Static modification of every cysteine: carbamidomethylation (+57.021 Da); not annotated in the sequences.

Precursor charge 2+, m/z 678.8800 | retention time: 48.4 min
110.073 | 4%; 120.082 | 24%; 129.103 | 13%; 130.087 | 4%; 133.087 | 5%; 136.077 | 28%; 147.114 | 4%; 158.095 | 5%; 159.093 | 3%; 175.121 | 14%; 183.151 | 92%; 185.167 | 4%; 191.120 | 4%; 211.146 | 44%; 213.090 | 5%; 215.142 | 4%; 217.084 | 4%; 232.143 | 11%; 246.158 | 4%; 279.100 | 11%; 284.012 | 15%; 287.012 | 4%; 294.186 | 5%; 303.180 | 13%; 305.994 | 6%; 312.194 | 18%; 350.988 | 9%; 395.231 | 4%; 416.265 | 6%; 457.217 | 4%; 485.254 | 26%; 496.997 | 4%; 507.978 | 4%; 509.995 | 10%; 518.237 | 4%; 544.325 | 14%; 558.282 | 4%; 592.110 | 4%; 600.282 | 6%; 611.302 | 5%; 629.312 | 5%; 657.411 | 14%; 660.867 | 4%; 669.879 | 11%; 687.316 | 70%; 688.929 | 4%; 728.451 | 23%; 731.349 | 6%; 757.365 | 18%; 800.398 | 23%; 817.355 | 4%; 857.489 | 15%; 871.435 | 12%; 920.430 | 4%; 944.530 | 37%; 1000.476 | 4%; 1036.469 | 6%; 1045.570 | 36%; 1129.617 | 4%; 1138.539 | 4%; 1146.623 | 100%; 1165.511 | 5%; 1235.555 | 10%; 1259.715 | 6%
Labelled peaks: y1 at 175.121, y2 at 232.143, y3 at 303.180, y4 at 416.265, y5 at 544.325, y6 at 657.411, y7 at 728.451, y8 at 857.489, y9 at 944.530, y10 at 1045.570, y11 at 1146.623, y12 at 1259.715, b2 at 211.146, b3 at 312.194, y1-NH3 at 158.095, b3-H2O at 294.186, b4-H2O at 395.231, b6-H2O at 611.302, a2 at 183.151, prec-H2O^2 at 669.879, internal-IT at 215.142, internal-SQ(+0.98) at 217.084
Possible peptides:
1. PITTSQ(+0.98)ALQIAGR (confidence 0.99)
Elemental formula: C58H101N17O20
Monoisotopic mass: 1355.7409 Da
Precursor error: +3.4 ppm
Order not fixed by the main ion series: none

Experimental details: Sampled organism(s): Homo sapiens. Peptide fragmentation: HCD.